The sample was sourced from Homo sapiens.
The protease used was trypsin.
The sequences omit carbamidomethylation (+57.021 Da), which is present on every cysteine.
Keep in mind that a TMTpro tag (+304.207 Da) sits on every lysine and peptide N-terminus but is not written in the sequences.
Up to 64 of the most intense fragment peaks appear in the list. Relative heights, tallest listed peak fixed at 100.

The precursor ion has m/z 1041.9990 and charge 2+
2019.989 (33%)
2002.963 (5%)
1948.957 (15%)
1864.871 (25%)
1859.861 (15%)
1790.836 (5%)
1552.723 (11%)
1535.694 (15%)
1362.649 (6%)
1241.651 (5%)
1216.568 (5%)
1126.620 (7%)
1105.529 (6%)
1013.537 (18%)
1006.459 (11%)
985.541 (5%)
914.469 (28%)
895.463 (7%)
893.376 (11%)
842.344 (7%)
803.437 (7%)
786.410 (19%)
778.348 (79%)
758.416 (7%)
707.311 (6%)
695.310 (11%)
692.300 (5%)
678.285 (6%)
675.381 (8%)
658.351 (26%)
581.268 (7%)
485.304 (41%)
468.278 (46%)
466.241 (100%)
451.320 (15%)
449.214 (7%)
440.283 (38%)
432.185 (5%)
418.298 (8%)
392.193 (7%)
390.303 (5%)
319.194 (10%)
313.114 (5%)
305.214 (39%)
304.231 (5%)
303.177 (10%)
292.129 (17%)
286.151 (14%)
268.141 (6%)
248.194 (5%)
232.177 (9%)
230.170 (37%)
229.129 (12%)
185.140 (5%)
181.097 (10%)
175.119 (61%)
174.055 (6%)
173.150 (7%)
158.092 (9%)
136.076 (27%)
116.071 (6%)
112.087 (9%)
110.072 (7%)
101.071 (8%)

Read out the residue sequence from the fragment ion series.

Precursor m/z = 1041.9990, charge = 2+, neutral mass = 2081.983 Da.

Take water plus a proton (19.018) as the start and read the y series from the C-terminus:
y1 175.119: +156.101 = R
y2 303.177: +128.058 = Q
y3 466.241: +163.064 = Y
y4 581.268: +115.027 = D
y5 695.310: +114.042 = N
y6 842.344: +147.034 = M(+15.99)
The whole peptide (MH+) lies 1240.65 above the last y ion, matching a gap (residues unknown)

For the b series, read from the N-terminus and start from a proton (1.007):
b1 468.278: +467.271 = Y with the terminal +304.21
b2 658.351: +190.073 = W(+3.99)
b3 786.410: +128.059 = Q
b4 914.469: +128.059 = Q
b5 1013.537: +99.068 = V
b6 1126.620: +113.083 = L/I
b7 1241.651: +115.031 = D

Matched to YW[Trp->Kynurenin]QQVIDM[Oxidation]NDYQR, 2081.980 Da calc. Note that the steps do not separate L from I.

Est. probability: 90%
Peak assignments:
101.071: imm(Q)
112.087: imm(R-NH3)
136.076: imm(Y)
158.092: y1-NH3
175.119: y1
286.151: y2-NH3
292.129: internal YQ
303.177: y2
305.214: whole tag
440.283: a1
449.214: y3-NH3
466.241: y3
468.278: b1
581.268: y4
658.351: b2
678.285: y5-NH3
695.310: y5
758.416: a3
778.348: y6-CH4SO
786.410: b3
842.344: y6
893.376: y7-CH4SO
914.469: b4
985.541: a5
1006.459: y8-CH4SO
1013.537: b5
1105.529: y9-CH4SO
1126.620: b6
1241.651: b7